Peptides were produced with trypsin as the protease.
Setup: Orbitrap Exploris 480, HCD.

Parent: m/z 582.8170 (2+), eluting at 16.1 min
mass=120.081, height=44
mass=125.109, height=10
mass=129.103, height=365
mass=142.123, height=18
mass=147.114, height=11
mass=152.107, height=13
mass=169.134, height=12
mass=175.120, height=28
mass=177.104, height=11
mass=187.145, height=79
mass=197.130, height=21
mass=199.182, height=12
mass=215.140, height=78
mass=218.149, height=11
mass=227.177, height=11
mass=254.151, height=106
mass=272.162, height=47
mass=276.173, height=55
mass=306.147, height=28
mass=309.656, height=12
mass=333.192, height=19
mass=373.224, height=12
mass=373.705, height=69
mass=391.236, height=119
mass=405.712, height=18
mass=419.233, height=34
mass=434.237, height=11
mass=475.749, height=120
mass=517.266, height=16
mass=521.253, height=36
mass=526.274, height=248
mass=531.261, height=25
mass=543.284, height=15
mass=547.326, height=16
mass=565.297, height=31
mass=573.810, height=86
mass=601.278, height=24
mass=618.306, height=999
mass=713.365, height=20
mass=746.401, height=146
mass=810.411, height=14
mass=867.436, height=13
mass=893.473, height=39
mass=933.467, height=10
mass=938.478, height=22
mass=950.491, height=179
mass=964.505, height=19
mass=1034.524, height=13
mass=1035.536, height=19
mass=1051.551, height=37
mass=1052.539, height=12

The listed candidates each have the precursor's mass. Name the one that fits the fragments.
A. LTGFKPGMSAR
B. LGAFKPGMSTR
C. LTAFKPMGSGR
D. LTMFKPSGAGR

LTGFKPGMSAR (A).

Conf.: 99%
Peak identities: imm(F) (120.081) | y1 (175.120) | a2 (187.145) | b2-H2O (197.130) | b2 (215.140) | b3-H2O (254.151) | b3 (272.162) | FK internal (276.173) | TGF internal (306.147) | y6²⁺ (309.656) | y3 (333.192) | FKP internal (373.224) | y7²⁺ (373.705) | a4 (391.236) | b4 (419.233) | y9²⁺ (475.749) | y10-H2O²⁺ (517.266) | y5 (521.253) | y10²⁺ (526.274) | b5 (547.326) | precursor-H2O²⁺ (573.810) | y6-NH3 (601.278) | y6 (618.306) | y7 (746.401) | y8 (893.473) | y9-NH3 (933.467) | y9 (950.491)